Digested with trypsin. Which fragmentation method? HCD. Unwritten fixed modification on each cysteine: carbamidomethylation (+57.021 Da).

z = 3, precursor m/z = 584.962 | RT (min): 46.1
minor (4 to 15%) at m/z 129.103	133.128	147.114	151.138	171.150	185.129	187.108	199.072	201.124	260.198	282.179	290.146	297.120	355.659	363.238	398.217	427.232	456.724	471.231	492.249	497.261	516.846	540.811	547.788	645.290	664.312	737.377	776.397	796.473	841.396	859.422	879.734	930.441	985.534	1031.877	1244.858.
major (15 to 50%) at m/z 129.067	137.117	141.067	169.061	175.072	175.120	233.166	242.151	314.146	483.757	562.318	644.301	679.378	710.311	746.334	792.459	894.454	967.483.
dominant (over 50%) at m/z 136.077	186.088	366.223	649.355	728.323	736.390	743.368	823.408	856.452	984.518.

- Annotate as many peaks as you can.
  147.11 y1 | 260.20 y2 | 562.32 y5 | 649.36 y6 | 736.39 y7 | 823.41 y8 | 894.45 y9 | 398.22 b3 | 645.29 b5 | 746.33 b6 | 859.42 b7 | 930.44 b8 | 129.10 y1-H2O | 314.15 b5-H2O++ | 728.32 b6-H2O | 841.40 b7-H2O | 456.72 b8-H2O++ | 233.17 a2

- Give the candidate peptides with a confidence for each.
  FIHCSTIASSSSSQLK
Confidence in the match: 0.99